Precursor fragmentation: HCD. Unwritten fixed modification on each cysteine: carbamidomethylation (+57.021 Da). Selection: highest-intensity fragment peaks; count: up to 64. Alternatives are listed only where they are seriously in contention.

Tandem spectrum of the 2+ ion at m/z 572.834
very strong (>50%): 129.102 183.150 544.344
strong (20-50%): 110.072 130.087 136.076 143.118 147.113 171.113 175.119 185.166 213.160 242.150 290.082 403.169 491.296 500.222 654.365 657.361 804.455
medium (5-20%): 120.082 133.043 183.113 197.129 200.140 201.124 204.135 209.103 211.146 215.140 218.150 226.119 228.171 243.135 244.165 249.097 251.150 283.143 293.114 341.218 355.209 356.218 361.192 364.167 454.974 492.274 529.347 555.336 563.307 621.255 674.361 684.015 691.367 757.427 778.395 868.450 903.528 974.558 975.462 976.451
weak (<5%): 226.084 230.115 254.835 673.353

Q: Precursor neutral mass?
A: Mass (neutral) 1143.653 Da, computed as (m/z − 1.00728) × 2.

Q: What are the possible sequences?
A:
  AVAVLQAHHAK (confident)

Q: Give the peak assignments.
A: 110.07 imm H, 129.10 y1-H2O, 130.09 y1-NH3, 143.12 a2, 147.11 y1, 171.11 b2, 200.14 y2-H2O, 201.12 y2-NH3, 218.15 y2, 242.15 b3, 341.22 b4, 355.21 y3, 492.27 y4, 563.31 y5, 691.37 y6, 804.46 y7, 903.53 y8, 974.56 y9